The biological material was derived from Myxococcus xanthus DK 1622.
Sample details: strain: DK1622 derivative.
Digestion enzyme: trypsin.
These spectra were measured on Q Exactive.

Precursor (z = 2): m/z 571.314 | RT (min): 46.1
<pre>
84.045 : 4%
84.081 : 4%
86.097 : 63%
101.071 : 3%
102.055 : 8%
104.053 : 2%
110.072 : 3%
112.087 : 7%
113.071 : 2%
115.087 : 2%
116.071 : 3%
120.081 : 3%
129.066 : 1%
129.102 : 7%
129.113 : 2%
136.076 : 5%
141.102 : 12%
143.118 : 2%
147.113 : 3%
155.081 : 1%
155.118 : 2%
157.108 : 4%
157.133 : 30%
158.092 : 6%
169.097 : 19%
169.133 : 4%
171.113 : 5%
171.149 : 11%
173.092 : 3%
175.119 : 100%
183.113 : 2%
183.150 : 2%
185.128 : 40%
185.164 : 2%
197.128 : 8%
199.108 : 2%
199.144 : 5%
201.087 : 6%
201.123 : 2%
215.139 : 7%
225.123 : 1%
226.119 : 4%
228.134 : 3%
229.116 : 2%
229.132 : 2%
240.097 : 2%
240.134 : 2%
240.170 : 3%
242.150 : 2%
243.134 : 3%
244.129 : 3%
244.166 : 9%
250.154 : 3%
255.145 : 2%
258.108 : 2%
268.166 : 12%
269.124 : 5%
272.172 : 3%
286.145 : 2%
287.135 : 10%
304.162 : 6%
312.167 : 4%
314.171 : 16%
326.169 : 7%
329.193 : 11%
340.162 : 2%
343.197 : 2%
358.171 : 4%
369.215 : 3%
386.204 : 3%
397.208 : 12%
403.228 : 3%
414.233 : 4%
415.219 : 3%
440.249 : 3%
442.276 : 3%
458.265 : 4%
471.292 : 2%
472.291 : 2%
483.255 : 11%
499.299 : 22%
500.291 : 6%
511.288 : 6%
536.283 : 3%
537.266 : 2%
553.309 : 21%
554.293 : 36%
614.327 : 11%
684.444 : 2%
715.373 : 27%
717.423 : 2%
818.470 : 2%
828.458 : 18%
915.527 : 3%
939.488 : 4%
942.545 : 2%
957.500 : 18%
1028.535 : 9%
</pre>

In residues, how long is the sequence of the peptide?
11 amino acid residues.

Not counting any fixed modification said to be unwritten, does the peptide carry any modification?
No, nothing to report.

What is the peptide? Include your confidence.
{"LAELTDGIGPR": "99%"}

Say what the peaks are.
84.045: imm. E-H2O, 86.097: imm. L/I, 102.055: imm. E, 112.087: imm. R-NH3, 129.113: imm. R, 143.118: internal GI-CO, 155.081: internal GP, 157.108: y1-H2O, 157.133: a2, 158.092: y1-NH3, 171.113: internal GI, 173.092: internal AE-CO, 175.119: y1, 185.128: b2, 197.128: internal LT-H2O, 201.087: internal AE, 215.139: internal LT, 225.123: internal EL-H2O, 228.134: internal GIG, 243.134: internal EL, 250.154: y5²⁺, 255.145: y2-NH3, 268.166: internal IGP, 272.172: y2, 312.167: y3-NH3, 314.171: b3, 329.193: y3, 415.219: internal AELT, 442.276: y4, 499.299: y5, 614.327: y6, 715.373: y7, 828.458: y8, 939.488: y9-H2O, 957.500: y9, 1028.535: y10

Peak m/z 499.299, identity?
You are looking at y5 at m/z 499.299, which corresponds to the last 5 residues (GIGPR), charge 1+.

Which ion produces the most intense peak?
The annotation at m/z 175.119 is y1, which stands for the last residue (R), charge 1+.